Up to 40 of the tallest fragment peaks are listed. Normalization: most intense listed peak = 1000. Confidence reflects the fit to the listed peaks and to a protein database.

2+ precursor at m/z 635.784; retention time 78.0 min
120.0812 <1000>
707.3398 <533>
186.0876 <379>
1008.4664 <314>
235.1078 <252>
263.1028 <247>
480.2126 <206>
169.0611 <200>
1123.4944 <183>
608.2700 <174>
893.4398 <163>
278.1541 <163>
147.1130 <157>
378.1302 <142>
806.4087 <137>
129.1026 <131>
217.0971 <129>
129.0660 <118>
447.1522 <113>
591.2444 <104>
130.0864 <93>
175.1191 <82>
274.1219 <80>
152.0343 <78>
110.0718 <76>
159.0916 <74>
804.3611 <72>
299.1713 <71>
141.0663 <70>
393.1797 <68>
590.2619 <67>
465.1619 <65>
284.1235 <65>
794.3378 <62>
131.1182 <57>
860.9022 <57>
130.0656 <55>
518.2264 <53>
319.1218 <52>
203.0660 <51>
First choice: FDDSVVQSDMK (0.99)
PTMs: none; Formula: C53H83N13O21S; Backbone bonds with an ion: 10 of 10; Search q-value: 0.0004; Source protein: Heat shock cognate 71 kDa protein (HSPA8, O73885); Protein positions: 78-88; Residues whose order the peaks leave open: none
Peak identities: y1 147.1130, y2 278.1541, y3 393.1797, y4 480.2126, y5 608.2700, y6 707.3398, y7 806.4087, y8 893.4398, y9 1008.4664, y10 1123.4944, b2 263.1028, b3 378.1302, b4 465.1619, y1-H2O 129.1026, y1-NH3 130.0864, y5-H2O 590.2619, y5-NH3 591.2444, b4-H2O 447.1522, a2 235.1078, int(DS) 203.0660, imm. F 120.0812

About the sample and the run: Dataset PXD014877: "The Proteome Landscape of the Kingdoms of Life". Sample conditions: organism: Gallus gallus; fraction: high-pH fraction 7. The protease used was trypsin. Acquired on Q Exactive with HCD.